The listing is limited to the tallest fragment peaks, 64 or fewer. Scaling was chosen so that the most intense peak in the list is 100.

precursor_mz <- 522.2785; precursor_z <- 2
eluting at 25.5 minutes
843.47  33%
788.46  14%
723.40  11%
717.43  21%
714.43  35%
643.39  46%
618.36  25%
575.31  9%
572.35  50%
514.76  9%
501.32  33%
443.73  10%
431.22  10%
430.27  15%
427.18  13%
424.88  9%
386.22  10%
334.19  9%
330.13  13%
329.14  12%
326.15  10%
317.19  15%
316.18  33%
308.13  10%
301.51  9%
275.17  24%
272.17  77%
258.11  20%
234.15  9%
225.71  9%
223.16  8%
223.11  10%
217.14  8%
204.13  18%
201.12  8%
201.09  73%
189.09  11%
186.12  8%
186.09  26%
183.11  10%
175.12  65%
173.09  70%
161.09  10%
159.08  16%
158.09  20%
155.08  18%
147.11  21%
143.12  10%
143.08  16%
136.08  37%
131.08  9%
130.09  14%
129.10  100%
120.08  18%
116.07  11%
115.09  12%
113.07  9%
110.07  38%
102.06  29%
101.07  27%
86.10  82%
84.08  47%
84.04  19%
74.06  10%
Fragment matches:
y1 +R: 175.12
y3 +AA: 317.19
y4 +I: 430.27
y5 +A: 501.32
y6 +A: 572.35
y7 +A: 643.39
y8 +A: 714.43
y9 +E: 843.47
b2 +AE: 201.09
b3 +E: 330.13
y1-NH3: 158.09
a2: 173.09
imm. E-H2O: 84.04
imm. L/I: 86.10
imm. E: 102.06
Leading candidate: AEEAAAAIAAR - 99%
Formula: C43H74N14O16
Error: +1.7 ppm
Matched intensity: 40%
Backbone bonds with an ion: 8 of 10

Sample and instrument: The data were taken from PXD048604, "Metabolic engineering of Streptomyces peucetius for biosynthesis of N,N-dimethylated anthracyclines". The origin of the sample is Streptomyces peucetius subsp. caesius. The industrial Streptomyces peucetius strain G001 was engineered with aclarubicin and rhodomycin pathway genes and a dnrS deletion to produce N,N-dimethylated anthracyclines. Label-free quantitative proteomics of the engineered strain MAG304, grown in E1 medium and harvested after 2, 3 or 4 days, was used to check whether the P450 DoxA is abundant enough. Enzyme used for proteolysis: trypsin. Mass spectrometer Q Exactive HF, fragmentation HCD.